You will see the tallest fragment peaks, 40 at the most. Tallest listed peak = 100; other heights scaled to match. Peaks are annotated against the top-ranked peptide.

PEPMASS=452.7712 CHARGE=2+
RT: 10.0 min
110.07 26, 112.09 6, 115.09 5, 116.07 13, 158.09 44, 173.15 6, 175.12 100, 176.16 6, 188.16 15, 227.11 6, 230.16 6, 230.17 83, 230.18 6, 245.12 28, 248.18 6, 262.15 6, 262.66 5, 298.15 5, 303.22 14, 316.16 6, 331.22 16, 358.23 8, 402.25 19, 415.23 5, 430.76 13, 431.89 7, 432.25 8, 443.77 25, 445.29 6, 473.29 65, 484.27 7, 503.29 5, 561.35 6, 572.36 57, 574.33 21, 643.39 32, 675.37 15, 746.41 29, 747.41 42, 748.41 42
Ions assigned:
112.09,imm R-NH3
158.09,y1-NH3
175.12,y1
230.17,tag ion
245.12,y2-NH3
262.15,y2
303.22,a1
316.16,y3-NH3
331.22,b1
402.25,b2
415.23,y4-NH3
432.25,y4
443.77,precursor-H2O 2+
445.29,a3
473.29,b3
503.29,y5
572.36,b4
574.33,y6
643.39,b5
Candidate: [TMT6plex]-TAAVASR [confident]
PTMs: a TMT 6/10/11-plex tag on the N-terminus
Molecular formula: C35[13C]4H70N11[15N]O12
Calculated monoisotopic mass: 903.5341 Da
Precursor error: -6.9 ppm
Matched intensity: 66%
Cleavages seen: 6 of 6
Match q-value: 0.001
Precursor neutral mass: 903.528 Da
Order not fixed by the main ion series: none

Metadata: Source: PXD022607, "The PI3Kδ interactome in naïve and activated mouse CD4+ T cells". Species sampled: Mus musculus. The sample: material: CD4+ T cell blasts; extract: streptavidin affinity purification; mixed: p110δ-AviTag vs control pull-down, unstimulated vs TCR-stimulated. The proteins had been digested by trypsin. Instrument: Q Exactive Plus (fragmentation by HCD).